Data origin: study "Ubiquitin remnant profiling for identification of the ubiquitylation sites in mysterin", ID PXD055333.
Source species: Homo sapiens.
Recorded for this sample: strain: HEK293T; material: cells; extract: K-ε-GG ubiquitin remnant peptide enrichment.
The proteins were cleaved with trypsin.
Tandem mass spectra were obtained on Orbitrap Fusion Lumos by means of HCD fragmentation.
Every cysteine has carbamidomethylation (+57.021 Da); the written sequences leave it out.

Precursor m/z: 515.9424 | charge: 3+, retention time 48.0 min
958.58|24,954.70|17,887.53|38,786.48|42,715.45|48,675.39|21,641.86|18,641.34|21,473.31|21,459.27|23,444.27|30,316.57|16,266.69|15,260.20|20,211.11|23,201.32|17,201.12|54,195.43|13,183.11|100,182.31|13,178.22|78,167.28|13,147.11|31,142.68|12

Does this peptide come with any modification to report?
Yes, it is modified: a diglycine remnant of ubiquitin on K9.

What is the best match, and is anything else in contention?
EVEETATAK(+114.04)NVLK
Est. probability: 0.99
Next best: nothing close

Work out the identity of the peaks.
147.11	y1+
201.12	a2+
211.11	b2-H2O+
260.20	y2+
444.27	y7++
473.31	y4+
715.45	y5+
786.48	y6+
887.53	y7+
958.58	y8+

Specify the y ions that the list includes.
y1, y2, y4, y5, y6, y7 and y8.